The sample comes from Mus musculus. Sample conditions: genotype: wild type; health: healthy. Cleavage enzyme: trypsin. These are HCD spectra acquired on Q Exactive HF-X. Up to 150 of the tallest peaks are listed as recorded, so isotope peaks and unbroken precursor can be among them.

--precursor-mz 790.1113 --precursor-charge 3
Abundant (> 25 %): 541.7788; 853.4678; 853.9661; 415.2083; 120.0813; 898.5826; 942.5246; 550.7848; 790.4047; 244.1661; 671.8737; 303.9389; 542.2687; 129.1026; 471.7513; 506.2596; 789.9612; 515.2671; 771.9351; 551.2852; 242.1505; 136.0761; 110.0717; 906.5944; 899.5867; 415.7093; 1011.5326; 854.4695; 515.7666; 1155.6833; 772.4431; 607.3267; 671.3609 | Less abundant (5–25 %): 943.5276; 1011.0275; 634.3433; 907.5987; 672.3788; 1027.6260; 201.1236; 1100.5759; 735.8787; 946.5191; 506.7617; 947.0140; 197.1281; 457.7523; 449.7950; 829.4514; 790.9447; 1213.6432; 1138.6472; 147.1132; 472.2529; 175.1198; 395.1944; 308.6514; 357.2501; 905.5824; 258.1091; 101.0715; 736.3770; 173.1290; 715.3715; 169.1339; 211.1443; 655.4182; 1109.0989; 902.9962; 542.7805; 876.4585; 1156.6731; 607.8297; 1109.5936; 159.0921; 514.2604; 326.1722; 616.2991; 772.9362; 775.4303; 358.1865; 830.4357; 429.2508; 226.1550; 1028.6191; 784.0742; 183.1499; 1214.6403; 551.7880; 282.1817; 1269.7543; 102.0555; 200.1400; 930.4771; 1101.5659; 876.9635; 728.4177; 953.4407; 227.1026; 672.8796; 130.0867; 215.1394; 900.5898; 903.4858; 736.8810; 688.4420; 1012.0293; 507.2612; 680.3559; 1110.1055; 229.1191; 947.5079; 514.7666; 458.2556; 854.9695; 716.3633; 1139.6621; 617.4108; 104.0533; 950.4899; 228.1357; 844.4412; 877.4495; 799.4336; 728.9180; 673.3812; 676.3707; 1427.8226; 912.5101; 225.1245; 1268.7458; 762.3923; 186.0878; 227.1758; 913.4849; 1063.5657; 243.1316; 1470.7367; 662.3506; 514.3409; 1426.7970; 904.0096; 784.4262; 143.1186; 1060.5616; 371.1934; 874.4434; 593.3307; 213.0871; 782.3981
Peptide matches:
1) HGNLGHVNISAIQEPLAFILPK (secure)
Molecular formula: C109H174N30O29 | Theoretical neutral mass: 2367.3063 Da | Precursor error: +2.4 ppm | Bonds covered: 14 of 21 | Protein match: Conserved oligomeric Golgi complex subunit 8 (Cog8, Q9JJA2) | Species: Mus musculus | Observed mass: 2367.312 Da
Peak annotations: b11-H2O²⁺ (541.7788); b8²⁺ (415.2083); imm F (120.0813); y8 (898.5826); b11²⁺ (550.7848); y2 (244.1661); b11-NH3²⁺ (542.2687); y1-H2O (129.1026); b9²⁺ (471.7513); b10-H2O²⁺ (506.2596); b10²⁺ (515.2671); b11²⁺ isotope (551.2852); internal IQ (242.1505); imm H (110.0717); y8 isotope (899.5867); b8²⁺ isotope (415.7093); b10²⁺ isotope (515.7666); y10 (1155.6833); b12²⁺ (607.3267); b13²⁺ (671.3609); y9 (1027.6260); internal IS (201.1236); b11 (1100.5759); b14²⁺ (735.8787); b10-H2O²⁺ isotope (506.7617); y8²⁺ (449.7950); b12 (1213.6432); y10-NH3 (1138.6472); y1 (147.1132); b9²⁺ isotope (472.2529); b6²⁺ (308.6514); y3 (357.2501); internal QE (258.1091); imm Q (101.0715); b14²⁺ isotope (736.3770); internal IS-CO (173.1290); b7 (715.3715); internal PL (211.1443); internal PLAFIL (655.4182); b17²⁺ (876.4585); b12²⁺ isotope (607.8297); b6 (616.2991); b7²⁺ (358.1865); internal PLAF (429.2508); y2-H2O (226.1550); internal PL-CO (183.1499); b12 isotope (1214.6403); b11²⁺ 2nd isotope (551.7880); internal PLA (282.1817); y11 isotope (1269.7543); imm E (102.0555); internal NL-CO (200.1400); b17²⁺ isotope (876.9635); internal EP (227.1026); y1-NH3 (130.0867); y8 2nd isotope (900.5898); b14²⁺ 2nd isotope (736.8810); y6 (688.4420); b10-H2O²⁺ 2nd isotope (507.2612); y5 (617.4108); internal NL (228.1357); y11 (1268.7458); internal IL (227.1758); b14 (1470.7367); b13-H2O²⁺ (662.3506); prec-NH3³⁺ (784.4262); internal IQE (371.1934)